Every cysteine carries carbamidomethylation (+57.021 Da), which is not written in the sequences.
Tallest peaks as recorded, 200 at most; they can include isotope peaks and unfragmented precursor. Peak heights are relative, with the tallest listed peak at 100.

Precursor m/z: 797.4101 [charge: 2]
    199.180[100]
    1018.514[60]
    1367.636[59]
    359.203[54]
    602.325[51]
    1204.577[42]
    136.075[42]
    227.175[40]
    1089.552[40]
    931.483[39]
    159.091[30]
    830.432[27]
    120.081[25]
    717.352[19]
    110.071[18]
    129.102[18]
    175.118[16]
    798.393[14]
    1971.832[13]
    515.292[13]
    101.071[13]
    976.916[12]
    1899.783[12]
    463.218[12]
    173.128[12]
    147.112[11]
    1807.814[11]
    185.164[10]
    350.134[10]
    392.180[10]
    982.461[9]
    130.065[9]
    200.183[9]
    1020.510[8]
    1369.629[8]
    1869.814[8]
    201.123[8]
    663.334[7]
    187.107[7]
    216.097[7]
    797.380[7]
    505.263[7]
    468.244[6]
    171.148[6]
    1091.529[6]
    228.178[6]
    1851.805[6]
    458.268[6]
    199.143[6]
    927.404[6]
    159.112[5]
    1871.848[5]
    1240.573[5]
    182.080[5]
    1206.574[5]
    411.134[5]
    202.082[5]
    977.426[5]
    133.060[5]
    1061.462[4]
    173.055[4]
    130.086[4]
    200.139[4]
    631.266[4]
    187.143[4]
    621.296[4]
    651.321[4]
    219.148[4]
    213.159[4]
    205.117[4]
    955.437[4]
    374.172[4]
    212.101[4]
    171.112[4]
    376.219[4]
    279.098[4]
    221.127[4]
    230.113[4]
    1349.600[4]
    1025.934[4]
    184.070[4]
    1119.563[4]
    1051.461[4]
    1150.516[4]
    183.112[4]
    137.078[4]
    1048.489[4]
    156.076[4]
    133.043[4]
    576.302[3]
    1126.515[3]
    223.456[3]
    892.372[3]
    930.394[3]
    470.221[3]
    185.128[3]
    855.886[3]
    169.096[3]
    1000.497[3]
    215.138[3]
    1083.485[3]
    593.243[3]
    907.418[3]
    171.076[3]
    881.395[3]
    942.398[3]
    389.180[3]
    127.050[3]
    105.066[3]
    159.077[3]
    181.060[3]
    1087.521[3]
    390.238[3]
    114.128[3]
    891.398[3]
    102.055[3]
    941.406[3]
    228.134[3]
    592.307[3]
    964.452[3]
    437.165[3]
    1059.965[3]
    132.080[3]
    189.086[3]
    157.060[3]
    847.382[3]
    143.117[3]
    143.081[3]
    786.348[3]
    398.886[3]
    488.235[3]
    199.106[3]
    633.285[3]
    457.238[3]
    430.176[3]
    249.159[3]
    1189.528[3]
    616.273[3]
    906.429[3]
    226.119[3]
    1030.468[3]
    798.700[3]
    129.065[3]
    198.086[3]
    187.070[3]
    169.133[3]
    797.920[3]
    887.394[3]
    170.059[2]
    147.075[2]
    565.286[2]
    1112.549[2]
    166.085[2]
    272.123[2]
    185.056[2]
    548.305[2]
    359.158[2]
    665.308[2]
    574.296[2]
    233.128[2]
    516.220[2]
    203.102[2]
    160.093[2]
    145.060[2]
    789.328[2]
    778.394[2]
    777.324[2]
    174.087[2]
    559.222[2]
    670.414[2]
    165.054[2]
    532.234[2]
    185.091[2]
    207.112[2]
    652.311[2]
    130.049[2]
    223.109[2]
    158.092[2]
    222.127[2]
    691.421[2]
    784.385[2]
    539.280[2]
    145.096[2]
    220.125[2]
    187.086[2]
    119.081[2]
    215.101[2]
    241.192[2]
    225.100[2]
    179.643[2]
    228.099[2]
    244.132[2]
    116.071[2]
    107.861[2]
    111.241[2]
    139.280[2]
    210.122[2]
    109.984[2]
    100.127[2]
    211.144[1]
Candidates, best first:
- LIYDASSLESGVPSR, probability 0.99
PTMs: none
Elemental formula: C69H112N18O25
Error: +0.7 ppm
Protein match: Immunoglobulin kappa variable 1D-13 (IGKV1D-13, A0A0B4J2D9)
Stretches of unproven order: S7-E9, P13-S14
Matched peaks: {"199.180": "a2", "1018.514": "y10", "1367.636": "y13", "359.203": "y3", "602.325": "y6", "1204.577": "y12", "136.075": "immonium Y", "227.175": "b2", "1089.552": "y11", "931.483": "y9", "175.118": "y1", "515.292": "y5", "463.218": "int. IYDA", "173.128": "int. SL-CO", "350.134": "int. YDA", "392.180": "int. IYD", "200.183": "a2 13C", "201.123": "int. SL", "663.334": "b6", "505.263": "b4", "228.178": "b2 13C", "458.268": "y4", "279.098": "int. YD", "183.112": "int. SL-H2O", "137.078": "immonium Y 13C", "576.302": "b5", "1000.497": "y10-H2O", "127.050": "int. SG-H2O", "159.077": "int. AS", "390.238": "b3", "102.055": "immonium E", "437.165": "int. YDAS", "457.238": "y9-H2O^2", "187.070": "int. DA", "548.305": "a5", "145.060": "int. SG", "185.091": "int. PS", "158.092": "y1-NH3"}

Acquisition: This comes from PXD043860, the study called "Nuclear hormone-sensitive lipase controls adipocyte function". The sample was obtained from Homo sapiens. Proteolysis was carried out with trypsin. Analysis was carried out on Q Exactive. The peak lists were processed by MaxQuant, which moves fragments of known charge to their 1+ m/z.